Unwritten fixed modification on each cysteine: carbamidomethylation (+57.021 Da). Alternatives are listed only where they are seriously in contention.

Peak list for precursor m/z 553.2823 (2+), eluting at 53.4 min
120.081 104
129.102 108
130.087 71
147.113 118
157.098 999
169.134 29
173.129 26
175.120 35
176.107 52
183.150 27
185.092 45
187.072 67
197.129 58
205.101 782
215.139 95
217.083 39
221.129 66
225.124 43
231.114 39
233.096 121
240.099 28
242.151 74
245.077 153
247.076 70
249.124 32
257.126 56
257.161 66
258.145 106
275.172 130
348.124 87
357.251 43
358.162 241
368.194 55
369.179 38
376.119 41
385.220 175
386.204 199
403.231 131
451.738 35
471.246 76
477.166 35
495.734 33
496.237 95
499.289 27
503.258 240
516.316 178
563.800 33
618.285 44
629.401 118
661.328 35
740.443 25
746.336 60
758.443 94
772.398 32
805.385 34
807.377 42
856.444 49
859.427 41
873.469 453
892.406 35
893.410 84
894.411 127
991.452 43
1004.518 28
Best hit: TMDELIQQK [99%]
Molecular formula: C46H80N12O17S
Calculated mass: 1104.5485 Da
Explained intensity: 57%
Cleavages seen: 8 of 8
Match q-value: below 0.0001
Species: Bombyx mori
Observed mass: 1104.550 Da
Order taken from the database: none
Peak identities: 205.10 -> a2; 873.47 -> y7; 358.16 -> internal DEL; 386.20 -> y3-NH3; 516.32 -> y4; 385.22 -> y3-H2O; 245.08 -> internal DE; 403.23 -> y3; 275.17 -> y2; 233.10 -> b2; 147.11 -> y1; 629.40 -> y5; 129.10 -> y1-H2O; 258.15 -> y2-NH3; 758.44 -> y6; 348.12 -> b3; 471.25 -> internal DELI; 242.15 -> internal IQ; 130.09 -> y1-NH3; 247.08 -> internal MD; 257.16 -> y2-H2O; 257.13 -> internal QQ; 856.44 -> y7-NH3; 376.12 -> internal MDE; 217.08 -> internal DE-CO; 477.17 -> b4; 1004.52 -> y8; 499.29 -> y4-NH3

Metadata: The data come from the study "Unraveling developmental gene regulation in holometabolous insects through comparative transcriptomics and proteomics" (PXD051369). Sample from Bombyx mori. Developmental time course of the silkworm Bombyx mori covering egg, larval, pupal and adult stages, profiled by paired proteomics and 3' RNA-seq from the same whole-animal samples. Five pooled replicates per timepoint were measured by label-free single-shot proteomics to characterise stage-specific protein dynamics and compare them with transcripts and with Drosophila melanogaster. The proteins were cleaved with trypsin. Fragmentation by HCD; spectra measured on Orbitrap Exploris 480.